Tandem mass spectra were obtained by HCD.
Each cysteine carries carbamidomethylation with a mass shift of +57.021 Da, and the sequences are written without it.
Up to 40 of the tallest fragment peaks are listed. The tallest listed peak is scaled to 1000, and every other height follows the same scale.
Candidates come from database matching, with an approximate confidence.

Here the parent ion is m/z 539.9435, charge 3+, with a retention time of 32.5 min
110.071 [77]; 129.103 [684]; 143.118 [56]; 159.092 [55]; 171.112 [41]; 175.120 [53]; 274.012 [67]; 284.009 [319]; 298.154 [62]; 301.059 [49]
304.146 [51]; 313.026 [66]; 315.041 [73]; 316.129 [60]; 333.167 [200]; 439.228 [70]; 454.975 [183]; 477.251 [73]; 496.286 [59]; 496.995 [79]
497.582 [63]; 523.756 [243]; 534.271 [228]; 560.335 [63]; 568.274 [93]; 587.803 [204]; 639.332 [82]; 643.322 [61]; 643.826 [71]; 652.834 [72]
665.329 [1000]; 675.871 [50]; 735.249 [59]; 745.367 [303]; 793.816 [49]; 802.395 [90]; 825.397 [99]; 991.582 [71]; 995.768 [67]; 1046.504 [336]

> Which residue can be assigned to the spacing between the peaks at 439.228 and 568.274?
The match is glutamate (E): gap 129.046, residue mass 129.043.

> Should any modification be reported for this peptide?
Nope.

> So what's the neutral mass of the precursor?
Subtract 1.00728 from the m/z and multiply the result by 3: 1616.809 Da.

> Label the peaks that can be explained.
665.329 is y5, 1046.504 is y8, 745.367 is y11++, 523.756 is y8++, 534.271 is precursor-NH3+++, 587.803 is y9++, 333.167 is y5++, 568.274 is y4, 802.395 is y6, 110.071 is immonium H, 477.251 is b7++, 643.826 is y10-H2O++ M+1, 439.228 is y3, 298.154 is b2-NH3, 643.322 is y10-H2O++, 316.129 is internal-WE, 159.092 is immonium W, 175.120 is y1

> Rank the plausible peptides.
KWEKPFHPEYTR (near certain, 99%)

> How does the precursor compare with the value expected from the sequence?
A theoretical m/z of 539.9439 puts the error at -0.8 ppm.